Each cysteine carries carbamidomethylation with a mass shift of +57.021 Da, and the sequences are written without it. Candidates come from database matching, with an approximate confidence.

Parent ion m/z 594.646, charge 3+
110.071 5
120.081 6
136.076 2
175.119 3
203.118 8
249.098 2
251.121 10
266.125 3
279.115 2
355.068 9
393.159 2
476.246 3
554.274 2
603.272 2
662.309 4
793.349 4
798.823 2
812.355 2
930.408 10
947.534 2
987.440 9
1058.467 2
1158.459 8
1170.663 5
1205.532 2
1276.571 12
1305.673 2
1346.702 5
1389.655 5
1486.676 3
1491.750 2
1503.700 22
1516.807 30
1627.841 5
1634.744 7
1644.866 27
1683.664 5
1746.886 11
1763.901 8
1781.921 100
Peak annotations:
  110.07 immonium H
  175.12 y1
  249.10 b2-NH3
  266.13 b2
  1346.70 y11
  1516.81 y13
  1627.84 y14-NH3
  1644.87 y14
  1781.92 precursor
Assignment: HQGLPQEVLNENLLR with a sodium ion in place of a proton (+21.982 Da); the site is not settled
Estimated confidence: tentative, 40%
Neutral mass: 1780.916 Da

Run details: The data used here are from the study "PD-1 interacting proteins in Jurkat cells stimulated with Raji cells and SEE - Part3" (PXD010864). Species: Homo sapiens. Experimental condition: strain: Jurkat T cells with Raji B cells; material: cell lysate; extract: Strep-Tactin affinity purification of PD-1 complexes. The digestion used trypsin. Acquisition instrument: Orbitrap Fusion Lumos. The peak lists were processed by MaxQuant, which moves fragments of known charge to their 1+ m/z.